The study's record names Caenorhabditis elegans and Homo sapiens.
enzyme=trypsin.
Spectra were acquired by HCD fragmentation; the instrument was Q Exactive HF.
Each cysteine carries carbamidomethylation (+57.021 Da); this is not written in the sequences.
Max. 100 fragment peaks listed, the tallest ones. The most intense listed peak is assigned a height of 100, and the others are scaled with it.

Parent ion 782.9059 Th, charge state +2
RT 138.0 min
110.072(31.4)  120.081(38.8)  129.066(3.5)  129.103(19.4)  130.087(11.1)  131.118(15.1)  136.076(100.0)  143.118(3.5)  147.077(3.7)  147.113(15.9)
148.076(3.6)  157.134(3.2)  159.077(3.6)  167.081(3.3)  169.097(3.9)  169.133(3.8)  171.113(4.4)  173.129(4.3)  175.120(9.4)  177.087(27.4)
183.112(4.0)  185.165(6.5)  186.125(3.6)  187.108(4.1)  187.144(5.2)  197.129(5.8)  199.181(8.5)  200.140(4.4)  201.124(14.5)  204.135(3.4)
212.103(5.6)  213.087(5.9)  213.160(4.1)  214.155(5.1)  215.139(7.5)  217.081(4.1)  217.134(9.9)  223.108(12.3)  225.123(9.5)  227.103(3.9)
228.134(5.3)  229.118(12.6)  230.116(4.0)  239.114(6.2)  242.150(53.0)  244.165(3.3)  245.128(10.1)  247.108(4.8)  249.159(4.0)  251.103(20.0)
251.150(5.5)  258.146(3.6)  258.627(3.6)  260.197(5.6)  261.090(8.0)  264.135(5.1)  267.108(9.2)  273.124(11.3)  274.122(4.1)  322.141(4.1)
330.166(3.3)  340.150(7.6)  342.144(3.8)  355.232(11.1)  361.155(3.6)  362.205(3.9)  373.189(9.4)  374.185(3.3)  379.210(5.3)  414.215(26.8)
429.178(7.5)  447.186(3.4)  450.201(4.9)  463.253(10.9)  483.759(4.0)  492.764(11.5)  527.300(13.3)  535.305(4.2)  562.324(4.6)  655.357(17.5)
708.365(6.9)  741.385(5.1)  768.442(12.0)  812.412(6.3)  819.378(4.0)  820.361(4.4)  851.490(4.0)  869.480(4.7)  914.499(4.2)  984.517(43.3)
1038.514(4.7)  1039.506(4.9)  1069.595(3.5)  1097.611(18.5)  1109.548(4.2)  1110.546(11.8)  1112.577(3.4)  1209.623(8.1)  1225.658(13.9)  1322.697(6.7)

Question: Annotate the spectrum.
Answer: y2 +SA = 177.087, y3 +Y = 340.150, y9 = 1038.514, b3 +YIH = 414.215, b4 +L = 527.300, b5 +Q = 655.357, b6 +L = 768.442, b7 +T = 869.480, b8 +D = 984.517, b8++ = 492.764, b9 +I = 1097.611, b10 +Q = 1225.658, y2-H2O = 159.077, y3-H2O = 322.141, y4-H2O = 450.201, b8-H2O++ = 483.759, a2 = 249.159, LTD internal = 330.166, LQL internal = 355.232, HLQ internal = 379.210, imm(H) = 110.072, imm(Y) = 136.076

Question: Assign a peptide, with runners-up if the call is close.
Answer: {"YIHLQLTDIQYSA": "firm, 99%"}